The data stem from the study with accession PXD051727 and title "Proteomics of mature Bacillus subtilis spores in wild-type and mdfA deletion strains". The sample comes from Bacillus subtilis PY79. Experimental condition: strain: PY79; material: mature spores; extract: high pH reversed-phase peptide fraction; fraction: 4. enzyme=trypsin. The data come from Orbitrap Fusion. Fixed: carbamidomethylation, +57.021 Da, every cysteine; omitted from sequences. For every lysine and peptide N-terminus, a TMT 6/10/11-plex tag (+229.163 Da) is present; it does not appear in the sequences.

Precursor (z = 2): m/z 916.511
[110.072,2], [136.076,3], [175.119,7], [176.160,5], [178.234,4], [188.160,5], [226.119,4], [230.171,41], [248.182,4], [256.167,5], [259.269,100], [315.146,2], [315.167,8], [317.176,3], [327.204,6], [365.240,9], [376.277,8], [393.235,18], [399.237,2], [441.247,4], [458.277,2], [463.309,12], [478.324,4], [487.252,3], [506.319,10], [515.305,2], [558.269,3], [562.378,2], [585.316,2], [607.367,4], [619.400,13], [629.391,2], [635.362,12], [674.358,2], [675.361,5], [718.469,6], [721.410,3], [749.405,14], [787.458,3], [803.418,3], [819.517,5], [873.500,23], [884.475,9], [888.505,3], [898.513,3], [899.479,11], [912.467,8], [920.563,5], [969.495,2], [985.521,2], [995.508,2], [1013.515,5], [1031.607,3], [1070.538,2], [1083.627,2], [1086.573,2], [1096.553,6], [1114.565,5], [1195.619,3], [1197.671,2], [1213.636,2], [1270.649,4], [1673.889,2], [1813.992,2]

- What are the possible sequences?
  YLENYTTVGVSK (prob. 0.99)

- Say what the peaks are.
  136.076 = imm Y; 230.171 = whole tag; 256.167 = int VGV; 365.240 = a1; 376.277 = y1; 393.235 = b1; 463.309 = y2; 478.324 = a2; 506.319 = b2; 562.378 = y3; 607.367 = a3; 619.400 = y4; 635.362 = b3; 718.469 = y5; 721.410 = a4; 749.405 = b4; 819.517 = y6; 884.475 = a5; 912.467 = b5; 920.563 = y7; 985.521 = a6; 995.508 = b6-H2O; 1013.515 = b6; 1083.627 = y8; 1086.573 = a7; 1096.553 = b7-H2O; 1114.565 = b7; 1195.619 = b8-H2O; 1197.671 = y9; 1213.636 = b8; 1270.649 = b9

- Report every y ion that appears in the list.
  y1, y2, y3, y4, y5, y6, y7, y8 and y9.

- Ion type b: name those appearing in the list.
  b1, b2, b3, b4, b5, b6, b7, b8 and b9.

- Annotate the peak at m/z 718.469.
  Peak at m/z 718.469, assigned y5: the last 5 residues (VGVSK), charge 1+.